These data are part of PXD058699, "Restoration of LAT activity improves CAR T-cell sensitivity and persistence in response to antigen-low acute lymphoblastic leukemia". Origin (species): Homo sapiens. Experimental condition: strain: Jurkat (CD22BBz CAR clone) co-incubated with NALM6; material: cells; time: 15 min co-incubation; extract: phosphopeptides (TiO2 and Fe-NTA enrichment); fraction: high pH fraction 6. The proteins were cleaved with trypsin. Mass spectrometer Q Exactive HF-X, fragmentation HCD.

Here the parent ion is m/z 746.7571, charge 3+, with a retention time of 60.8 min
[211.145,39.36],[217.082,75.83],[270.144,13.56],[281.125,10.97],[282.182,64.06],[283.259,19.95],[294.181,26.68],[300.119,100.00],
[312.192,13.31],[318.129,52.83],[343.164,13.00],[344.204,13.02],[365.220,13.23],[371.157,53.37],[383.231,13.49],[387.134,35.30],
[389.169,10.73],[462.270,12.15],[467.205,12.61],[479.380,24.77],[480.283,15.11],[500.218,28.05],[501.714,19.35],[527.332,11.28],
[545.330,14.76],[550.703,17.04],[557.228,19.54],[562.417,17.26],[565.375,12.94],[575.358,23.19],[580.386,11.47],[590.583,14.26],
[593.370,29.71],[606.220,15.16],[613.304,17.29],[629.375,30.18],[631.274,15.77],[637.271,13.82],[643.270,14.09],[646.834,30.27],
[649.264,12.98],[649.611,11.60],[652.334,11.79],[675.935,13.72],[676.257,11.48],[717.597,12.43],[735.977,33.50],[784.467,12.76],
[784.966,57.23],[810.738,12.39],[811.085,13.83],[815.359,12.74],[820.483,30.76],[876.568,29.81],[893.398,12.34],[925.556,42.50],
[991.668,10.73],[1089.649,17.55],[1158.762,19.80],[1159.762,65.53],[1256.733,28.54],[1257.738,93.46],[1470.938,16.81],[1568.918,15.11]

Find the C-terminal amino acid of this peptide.
K, that is, lysine.

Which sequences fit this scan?
SETAPLAPTIPAPAEK[Label:2H(4)]T[Phospho]PVK[Label:2H(4)]K[Label:2H(4)]
Probability correct: 99%

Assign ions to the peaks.
211.145 (int(PL)); 217.082 (b2+); 270.144 (int(TAP)); 282.182 (int(APL)); 283.259 (y2+); 294.181 (int(PTI-H2O)); 300.119 (b3-H2O+); 312.192 (int(PTI)); 318.129 (b3+); 371.157 (b4-H2O+); 383.231 (int(TAPL)); 389.169 (b4+); 479.380 (y4+); 480.283 (int(PLAPT)); 545.330 (y9++); 562.417 (y5-H3PO4+); 580.386 (y11-H3PO4++); 593.370 (int(PLAPTI)); 629.375 (y11++); 652.334 (b7-H2O+); 735.977 (y14-H3PO4++); 784.966 (y14++); 820.483 (y15++); 876.568 (y17-H3PO4++); 925.556 (y17++); 991.668 (y9-H3PO4+); 1089.649 (y9+); 1159.762 (y11-H3PO4+); 1257.738 (y11+); 1470.938 (y14-H3PO4+); 1568.918 (y14+)

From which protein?
Histone H1.3 (H1-3, P16402), residues 2 to 22.